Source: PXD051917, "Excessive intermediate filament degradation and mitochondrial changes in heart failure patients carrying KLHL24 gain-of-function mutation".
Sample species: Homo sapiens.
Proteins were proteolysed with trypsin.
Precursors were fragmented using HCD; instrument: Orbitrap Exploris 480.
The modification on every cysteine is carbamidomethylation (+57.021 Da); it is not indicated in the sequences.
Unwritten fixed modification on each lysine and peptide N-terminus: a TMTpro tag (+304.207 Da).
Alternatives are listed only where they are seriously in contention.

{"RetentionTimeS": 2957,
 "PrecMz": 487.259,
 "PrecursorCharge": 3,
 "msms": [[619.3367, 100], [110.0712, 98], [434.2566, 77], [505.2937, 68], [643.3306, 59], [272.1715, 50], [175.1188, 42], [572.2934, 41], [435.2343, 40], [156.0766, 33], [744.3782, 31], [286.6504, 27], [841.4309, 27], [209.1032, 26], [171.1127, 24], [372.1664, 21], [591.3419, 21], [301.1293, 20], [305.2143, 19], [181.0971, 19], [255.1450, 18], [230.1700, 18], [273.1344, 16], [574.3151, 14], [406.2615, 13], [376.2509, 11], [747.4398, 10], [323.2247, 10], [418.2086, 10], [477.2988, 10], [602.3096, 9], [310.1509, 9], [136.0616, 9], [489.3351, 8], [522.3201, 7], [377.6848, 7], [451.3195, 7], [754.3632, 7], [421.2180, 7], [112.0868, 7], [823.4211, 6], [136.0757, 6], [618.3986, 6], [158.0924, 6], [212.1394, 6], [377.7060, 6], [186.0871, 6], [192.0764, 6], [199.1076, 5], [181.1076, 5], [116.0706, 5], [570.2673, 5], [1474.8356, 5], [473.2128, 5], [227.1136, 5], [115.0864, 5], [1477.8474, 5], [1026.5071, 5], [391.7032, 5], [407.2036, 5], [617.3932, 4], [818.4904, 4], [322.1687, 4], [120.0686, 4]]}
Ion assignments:
b3	619.34
imm. H	110.07
b1	434.26
b2	505.29
y5	643.33
y2	272.17
y1	175.12
y4	572.29
y3	435.23
y6	744.38
y4^2	286.65
y7	841.43
internal AH	209.10
internal PT-CO	171.11
internal AHY	372.17
a3	591.34
internal HY	301.13
intact tag	305.21
internal PT-H2O	181.10
y2-NH3	255.15
internal HY-CO	273.13
a1	406.26
y3-NH3	418.21
a2	477.30
b3-NH3	602.31
internal TAH	310.15
y7^2	421.22
imm. R-NH3	112.09
y7-H2O	823.42
imm. Y	136.08
y1-NH3	158.09
internal AN	186.09
internal PT	199.11
internal AH-CO	181.11
internal PTAHY	570.27
internal TAHY	473.21
y9	1026.51
internal PTAH	407.20
y5^2	322.17
Top candidate: EANPTAHYPR
Reliability: 99%
Explained intensity: 82%; Bond coverage: 9 of 9; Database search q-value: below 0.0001; Precursor neutral mass: 1458.755 Da; Residues the ladder does not order: none